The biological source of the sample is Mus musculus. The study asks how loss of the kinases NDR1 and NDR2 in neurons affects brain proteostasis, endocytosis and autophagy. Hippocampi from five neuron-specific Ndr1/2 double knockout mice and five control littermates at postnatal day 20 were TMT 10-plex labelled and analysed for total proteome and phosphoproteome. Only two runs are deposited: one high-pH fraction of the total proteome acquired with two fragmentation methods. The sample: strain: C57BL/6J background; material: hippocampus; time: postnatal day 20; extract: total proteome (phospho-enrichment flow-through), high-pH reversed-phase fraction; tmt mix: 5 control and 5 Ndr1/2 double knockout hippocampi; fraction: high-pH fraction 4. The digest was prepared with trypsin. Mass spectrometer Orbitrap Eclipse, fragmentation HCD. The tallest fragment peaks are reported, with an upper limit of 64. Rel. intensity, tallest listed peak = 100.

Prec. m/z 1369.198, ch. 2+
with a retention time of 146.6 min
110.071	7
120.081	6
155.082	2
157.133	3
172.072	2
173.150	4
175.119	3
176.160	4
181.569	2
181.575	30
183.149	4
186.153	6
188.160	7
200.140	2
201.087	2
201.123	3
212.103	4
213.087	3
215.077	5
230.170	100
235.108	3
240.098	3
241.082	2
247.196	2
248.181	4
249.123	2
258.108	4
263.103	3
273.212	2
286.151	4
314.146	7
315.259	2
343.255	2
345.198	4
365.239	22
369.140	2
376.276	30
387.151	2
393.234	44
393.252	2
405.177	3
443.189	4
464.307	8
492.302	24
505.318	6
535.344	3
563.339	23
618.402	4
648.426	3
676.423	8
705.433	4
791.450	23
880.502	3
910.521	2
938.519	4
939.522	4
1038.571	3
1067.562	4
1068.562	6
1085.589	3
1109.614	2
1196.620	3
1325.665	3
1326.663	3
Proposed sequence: (tmt)-YVALDFENEM(ox)ATAASSSSLEK(tmt) (90%)
Formula: C113[13C]8H191N25[15N]2O42S
Calculated mass: 2736.3570 Da
Intensity explained: 67%
Cleavages seen: 11 of 20
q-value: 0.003
Termini: one end was not made by the enzyme
Peak assignments: 120.08 (F immonium) | 201.12 (int SL) | 230.17 (tag ion) | 235.11 (int DF-CO) | 263.10 (int DF) | 365.24 (a1+) | 376.28 (y1+) | 393.23 (b1+) | 464.31 (a2+) | 492.30 (b2+) | 505.32 (y2+) | 535.34 (a3+) | 563.34 (b3+) | 618.40 (y3+) | 648.43 (a4+) | 676.42 (b4+) | 705.43 (y4+) | 791.45 (b5+) | 910.52 (a6+) | 938.52 (b6+) | 939.52 (b6+ M+1) | 1067.56 (b7+) | 1068.56 (b7+ M+1)